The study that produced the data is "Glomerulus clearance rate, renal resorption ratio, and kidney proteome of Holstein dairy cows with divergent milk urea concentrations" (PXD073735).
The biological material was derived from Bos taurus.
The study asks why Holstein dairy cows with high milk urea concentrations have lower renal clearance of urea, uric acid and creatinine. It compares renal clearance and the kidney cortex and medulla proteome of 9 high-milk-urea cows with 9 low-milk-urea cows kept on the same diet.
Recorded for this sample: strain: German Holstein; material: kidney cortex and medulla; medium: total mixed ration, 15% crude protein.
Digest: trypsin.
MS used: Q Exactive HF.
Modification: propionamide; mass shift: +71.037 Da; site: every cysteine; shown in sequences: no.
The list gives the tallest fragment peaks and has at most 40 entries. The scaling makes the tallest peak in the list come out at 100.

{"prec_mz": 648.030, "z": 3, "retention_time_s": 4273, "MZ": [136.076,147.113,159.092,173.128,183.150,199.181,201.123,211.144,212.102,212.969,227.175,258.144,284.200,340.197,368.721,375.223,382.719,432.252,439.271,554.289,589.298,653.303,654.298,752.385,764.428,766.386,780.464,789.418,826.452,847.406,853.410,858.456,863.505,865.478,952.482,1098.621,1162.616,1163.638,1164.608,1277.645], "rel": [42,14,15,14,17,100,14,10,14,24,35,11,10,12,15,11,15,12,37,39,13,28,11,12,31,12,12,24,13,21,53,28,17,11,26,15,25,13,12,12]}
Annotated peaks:
- y1, 147.113
- y3, 375.223
- y5, 653.303
- y6, 766.386
- y7, 853.410
- y8, 952.482
- y10, 1162.616
- y11, 1277.645
- y15++, 858.456
- b2, 227.175
- b7, 780.464
- y2-H2O, 258.144
- y5-CH4SO, 589.298
- y7-CH4SO, 789.418
- y10-CH4SO, 1098.621
- y15-CH4SO++, 826.452
- a2, 199.181
- int. SL-CO, 173.128
- int. LP-CO, 183.150
- int. SL, 201.123
- int. LP, 211.144
- int. PN, 212.102
- int. PNK, 340.197
- int. PNKVD, 554.289
Best hit: ILPNKVDPLVSLMM[Oxidation]VEK
Confidence: 0.60
Alternative assignments: ILPNKVDPLVSLM[Oxidation]MVEK (prob. 0.40)
From protein: 26S proteasome regulatory subunit 8 (PSMC5, P62194)
Protein positions: 126-142